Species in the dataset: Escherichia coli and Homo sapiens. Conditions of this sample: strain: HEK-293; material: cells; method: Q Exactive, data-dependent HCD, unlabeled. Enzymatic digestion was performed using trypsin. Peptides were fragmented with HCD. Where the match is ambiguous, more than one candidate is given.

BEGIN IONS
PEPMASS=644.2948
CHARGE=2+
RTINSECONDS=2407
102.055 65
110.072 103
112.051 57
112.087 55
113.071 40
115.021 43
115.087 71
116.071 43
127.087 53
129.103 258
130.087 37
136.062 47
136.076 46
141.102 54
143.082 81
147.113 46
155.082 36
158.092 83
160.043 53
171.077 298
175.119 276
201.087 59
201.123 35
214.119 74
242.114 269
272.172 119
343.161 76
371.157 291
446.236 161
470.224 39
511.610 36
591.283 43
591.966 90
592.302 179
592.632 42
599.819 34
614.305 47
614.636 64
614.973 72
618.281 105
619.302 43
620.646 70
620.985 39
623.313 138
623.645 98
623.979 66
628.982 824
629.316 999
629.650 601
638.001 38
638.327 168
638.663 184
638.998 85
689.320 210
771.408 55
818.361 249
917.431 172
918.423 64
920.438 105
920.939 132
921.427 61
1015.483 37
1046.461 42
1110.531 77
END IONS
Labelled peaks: y(1) +R = 175.119, y(4) +AAE = 446.236, y(6) +GD = 618.281, y(7) +A = 689.320, y(8) +E = 818.361, y(9) +V = 917.431, y(10) +E = 1046.461, b(2) +(+26)-SG = 171.077, b(3) +A = 242.114, b(4) +E = 371.157, b(5) +V = 470.224, y(1)-17 = 158.092, a(2) = 143.082, a(3) = 214.119, a(4) = 343.161, immonium E = 102.055, immonium R-17 = 112.087
Candidates:
1. (+26)-SGAEVEAGDAAER - 85%
2. something else - 15%
PTMs: an acetaldehyde adduct on the N-terminus | Mass error: +0.9 ppm | Intensity explained: 31% | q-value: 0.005 | Protein's organism: Homo sapiens | Neutral mass: 1286.575 Da